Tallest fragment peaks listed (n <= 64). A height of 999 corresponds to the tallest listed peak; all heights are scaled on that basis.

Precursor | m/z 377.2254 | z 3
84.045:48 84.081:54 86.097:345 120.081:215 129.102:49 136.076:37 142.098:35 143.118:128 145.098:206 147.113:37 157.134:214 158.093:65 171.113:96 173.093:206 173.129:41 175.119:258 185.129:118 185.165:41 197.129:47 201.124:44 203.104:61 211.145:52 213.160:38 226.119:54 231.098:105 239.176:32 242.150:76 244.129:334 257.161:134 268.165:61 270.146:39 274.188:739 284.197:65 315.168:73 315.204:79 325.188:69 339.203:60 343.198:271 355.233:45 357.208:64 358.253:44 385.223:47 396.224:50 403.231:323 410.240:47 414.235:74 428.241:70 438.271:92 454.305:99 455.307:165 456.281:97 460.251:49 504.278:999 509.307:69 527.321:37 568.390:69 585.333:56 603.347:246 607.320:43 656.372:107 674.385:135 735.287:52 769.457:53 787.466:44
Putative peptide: TAAVLAVTEVR
Reliability: near certain, 99%
Modified residues: none
Formula: C49H88N14O16
Calculated mass: 1128.6503 Da
Share of listed intensity explained: 79%
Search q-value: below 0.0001
Protein match: 60S ribosomal protein L8 (BJF96_g85, A0A2J8CGX8)
Position in protein: 196-206
Order taken from the database: T1-A2
Peak annotations:
mz,ion
504.278,y(4)
274.188,y(2)
86.097,Imm-L/I
244.129,b(3)
403.231,y(3)
343.198,b(4)
175.119,y(1)
603.347,y(5)
157.134,int. LA-CO
173.093,b(2)
145.098,a(2)
674.385,y(6)
257.161,y(2)-NH3
143.118,int. AV-CO
185.129,int. LA
656.372,y(6)-H2O
231.098,int. TE
456.281,b(5)
171.113,int. AV
438.271,b(5)-H2O
315.204,a(4)
242.150,int. AAV
509.307,b(6)-H2O
325.188,b(4)-H2O
158.093,y(1)-NH3
284.197,int. AVL
203.104,int. TE-CO
585.333,y(5)-H2O
226.119,b(3)-H2O
769.457,y(7)-H2O
84.045,Imm-E-H2O
385.223,y(3)-H2O
355.233,int. AAVL
201.124,int. VT
787.466,y(7)
185.165,int. VL-CO
173.129,int. VT-CO
213.160,int. VL
527.321,b(6)

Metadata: This sample is of Verticillium dahliae JR2 origin. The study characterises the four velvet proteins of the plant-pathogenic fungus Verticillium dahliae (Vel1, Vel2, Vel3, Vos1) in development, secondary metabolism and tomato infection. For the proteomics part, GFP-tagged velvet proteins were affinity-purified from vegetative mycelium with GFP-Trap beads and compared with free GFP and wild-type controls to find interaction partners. Sample details: strain: JR2; material: mycelium; medium: potato dextrose medium; time: 72 h growth; extract: GFP-Trap affinity pull-down. Proteins were cut into peptides with trypsin. Tandem mass spectra were obtained on Q Exactive HF. Fragment peaks have been charge-reduced to 1+ wherever their charge could be determined.